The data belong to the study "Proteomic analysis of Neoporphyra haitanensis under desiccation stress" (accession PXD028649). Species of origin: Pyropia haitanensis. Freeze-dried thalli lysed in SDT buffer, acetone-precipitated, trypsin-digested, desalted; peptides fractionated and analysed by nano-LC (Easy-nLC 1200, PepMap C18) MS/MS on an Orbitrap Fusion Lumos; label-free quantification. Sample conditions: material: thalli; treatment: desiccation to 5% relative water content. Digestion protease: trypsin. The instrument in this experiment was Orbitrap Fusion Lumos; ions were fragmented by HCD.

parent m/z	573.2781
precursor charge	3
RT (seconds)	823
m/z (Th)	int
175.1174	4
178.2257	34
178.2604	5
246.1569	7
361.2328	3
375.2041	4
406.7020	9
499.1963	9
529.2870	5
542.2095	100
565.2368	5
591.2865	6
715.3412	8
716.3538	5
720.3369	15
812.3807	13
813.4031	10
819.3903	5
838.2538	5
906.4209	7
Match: RVDGYEVSPGEEQPR
ID confidence: 90%
Mods: none
Elemental formula: C72H112N22O27
Calculated mass: 1716.8067 Da
Precursor error: +3.3 ppm
Bond coverage: 6 of 14
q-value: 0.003
Precursor neutral mass: 1716.812 Da
Order taken from the database: R1-Y5, G10-P14
Matched peaks: y1 (175.1174) | y7 2+ (406.7020) | b5 (591.2865) | y6 (715.3412) | b6 (720.3369) | y7 (812.3807) | b7 (819.3903) | b8 (906.4209)